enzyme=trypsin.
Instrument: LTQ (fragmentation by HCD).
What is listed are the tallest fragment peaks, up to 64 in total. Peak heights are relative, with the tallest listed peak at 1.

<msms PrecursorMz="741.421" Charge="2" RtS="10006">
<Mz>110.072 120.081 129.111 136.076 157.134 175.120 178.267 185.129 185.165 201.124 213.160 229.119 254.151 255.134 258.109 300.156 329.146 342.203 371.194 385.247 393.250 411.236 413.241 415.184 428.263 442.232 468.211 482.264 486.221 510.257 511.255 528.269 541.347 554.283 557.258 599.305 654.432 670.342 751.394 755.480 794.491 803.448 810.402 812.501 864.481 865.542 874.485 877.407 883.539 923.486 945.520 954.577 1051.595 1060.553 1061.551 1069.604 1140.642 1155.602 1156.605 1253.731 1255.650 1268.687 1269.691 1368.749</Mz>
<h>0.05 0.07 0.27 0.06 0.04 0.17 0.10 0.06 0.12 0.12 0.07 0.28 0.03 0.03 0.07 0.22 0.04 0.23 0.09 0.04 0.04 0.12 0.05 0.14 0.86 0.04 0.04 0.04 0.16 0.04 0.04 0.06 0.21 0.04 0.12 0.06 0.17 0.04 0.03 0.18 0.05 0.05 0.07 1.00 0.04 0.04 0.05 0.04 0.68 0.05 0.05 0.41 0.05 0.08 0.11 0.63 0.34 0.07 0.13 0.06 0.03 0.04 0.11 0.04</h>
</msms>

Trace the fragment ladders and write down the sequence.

The precursor sits at m/z 741.421 with charge 2+, so the neutral mass is 1480.827 Da.

y-ion series, C-terminus onward, starting at 19.018 (water plus a proton):
y1 175.120: +156.102 = R
y? 428.263: +253.143 = a gap that fits P + R (order open)
y? 541.347: +113.084 = L/I
y? 654.432: +113.085 = L/I
y? 755.480: +101.048 = T
y? 812.501: +57.021 = G
y? 883.539: +71.038 = A
y? 954.577: +71.038 = A
y? 1069.604: +115.027 = D
y? 1140.642: +71.038 = A
y? 1253.731: +113.089 = L/I
y? 1368.749: +115.018 = D
Between the last y ion and the whole peptide (MH+): 113.09 = L/I

b series, N-terminal residue first, counted from a proton (1.007):
b2 229.119: +228.112 = a gap that fits D + L/I, or E + V, or M + P (order open)
b3 342.203: +113.084 = L/I
b4 413.241: +71.038 = A
b5 528.269: +115.028 = D
b6 599.305: +71.036 = A
b7 670.342: +71.037 = A

The steps fix LDLADAAGTLL[253.143 Da]R, where a mass stands for residues that they leave open. Read L as L or I.

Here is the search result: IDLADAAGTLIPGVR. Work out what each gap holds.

PGV weighs 253.143, for the gap of 253.143.
Total: 1480.825 Da calculated, 1480.827 Da from the precursor.

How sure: 0.99
Matched peaks: 175.120 [y1]; 428.263 [y4]; 541.347 [y5]; 654.432 [y6]; 755.480 [y7]; 812.501 [y8]; 883.539 [y9]; 954.577 [y10]; 1069.604 [y11]; 1140.642 [y12]; 1253.731 [y13]; 1368.749 [y14]; 229.119 [b2]; 342.203 [b3]; 413.241 [b4]; 528.269 [b5]; 599.305 [b6]; 670.342 [b7]; 411.236 [y4-NH3]; 794.491 [y8-H2O]; 1051.595 [y11-H2O]; 510.257 [b5-H2O]; 810.402 [b9-H2O]; 923.486 [b10-H2O]; 201.124 [a2]; 385.247 [a4]; 157.134 [internal-LA-CO]; 185.129 [internal-LA]; 254.151 [internal-PGV]; 258.109 [internal-ADA]; 300.156 [internal-DLA]; 329.146 [internal-ADAA]; 371.194 [internal-LADA]; 415.184 [internal-DLAD]